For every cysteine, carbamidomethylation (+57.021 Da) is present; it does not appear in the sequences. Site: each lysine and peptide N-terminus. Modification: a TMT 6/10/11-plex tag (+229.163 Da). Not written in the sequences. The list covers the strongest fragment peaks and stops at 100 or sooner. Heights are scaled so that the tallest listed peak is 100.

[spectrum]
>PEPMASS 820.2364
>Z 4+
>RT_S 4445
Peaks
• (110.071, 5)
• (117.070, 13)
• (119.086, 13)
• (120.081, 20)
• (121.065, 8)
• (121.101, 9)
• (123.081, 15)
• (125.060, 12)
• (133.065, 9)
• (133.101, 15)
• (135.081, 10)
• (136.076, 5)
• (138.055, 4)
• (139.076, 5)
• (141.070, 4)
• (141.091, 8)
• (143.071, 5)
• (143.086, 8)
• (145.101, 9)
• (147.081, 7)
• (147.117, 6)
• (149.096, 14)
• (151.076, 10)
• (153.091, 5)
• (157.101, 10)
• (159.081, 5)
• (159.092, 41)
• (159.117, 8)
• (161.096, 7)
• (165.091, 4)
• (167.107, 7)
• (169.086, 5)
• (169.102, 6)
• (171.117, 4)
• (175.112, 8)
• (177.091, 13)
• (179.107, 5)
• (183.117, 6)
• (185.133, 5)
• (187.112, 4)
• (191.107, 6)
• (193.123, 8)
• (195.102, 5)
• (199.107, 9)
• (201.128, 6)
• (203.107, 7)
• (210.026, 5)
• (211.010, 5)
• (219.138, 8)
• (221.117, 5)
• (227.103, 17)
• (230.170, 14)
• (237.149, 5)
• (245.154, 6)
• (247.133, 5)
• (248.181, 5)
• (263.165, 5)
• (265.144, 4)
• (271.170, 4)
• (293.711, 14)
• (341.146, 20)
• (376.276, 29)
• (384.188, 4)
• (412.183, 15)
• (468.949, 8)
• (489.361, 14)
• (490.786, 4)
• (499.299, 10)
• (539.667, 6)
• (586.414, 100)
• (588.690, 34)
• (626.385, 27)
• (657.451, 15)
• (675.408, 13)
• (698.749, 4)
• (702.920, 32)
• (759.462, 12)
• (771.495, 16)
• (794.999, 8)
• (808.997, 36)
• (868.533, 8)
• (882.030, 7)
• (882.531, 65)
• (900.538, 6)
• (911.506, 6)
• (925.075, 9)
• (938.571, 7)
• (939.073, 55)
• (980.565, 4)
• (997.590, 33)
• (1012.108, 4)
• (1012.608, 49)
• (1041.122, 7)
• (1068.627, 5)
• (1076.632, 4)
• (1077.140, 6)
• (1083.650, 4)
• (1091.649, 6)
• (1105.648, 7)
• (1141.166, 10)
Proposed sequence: ESKKEDLVFIFWAPENAPLK, probability 99%
PTMs: only the fixed ones
Calculated mass: 3276.8934 Da
Error: +7.1 ppm
Matched intensity: 61%
Cleavages seen: 14 of 19
Source protein: Cofilin-1 (Cfl1, P18760)
Neutral mass: 3276.916 Da
Order not shown by the fragments: E1-D6
Matched peaks: immonium F 120.081 | immonium W 159.092 | internal-PE-CO 199.107 | internal-PE 227.103 | whole tag 230.170 | y3++ 293.711 | internal-PEN 341.146 | y1 376.276 | internal-APEN 412.183 | b6+++ 468.949 | y2 489.361 | y7-NH3++ 490.786 | y7++ 499.299 | b8+++ 539.667 | y3 586.414 | b9+++ 588.690 | b10+++ 626.385 | y4 657.451 | b11+++ 675.408 | b6++ 702.920 | b7++ 759.462 | y5 771.495 | b8++ 808.997 | b9++ 882.531 | y6 900.538 | b10++ 939.073 | y7-NH3 980.565 | y7 997.590 | b11++ 1012.608 | y8 1068.627 | b12++ 1105.648 | b13++ 1141.166

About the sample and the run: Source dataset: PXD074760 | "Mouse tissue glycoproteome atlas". Sample source (organism): Mus musculus. RIPA lysis, acetone precipitation, reduction/alkylation, trypsin digestion, TMT11plex labelling per tissue (5 male, 5 female, pooled reference), ZIC-HILIC glycopeptide enrichment; nanoLC on Aurora column, Orbitrap Exploris 240, positive DDA, stepped HCD for glycopeptides. Sample conditions: strain: C57BL/6N; material: small intestine; extract: glycopeptide enriched (ZIC-HILIC); sex: 5 male and 5 female mice plus pooled reference in one TMT set. Digestion enzyme: trypsin. MS/MS on Orbitrap Exploris 240, fragmentation by HCD.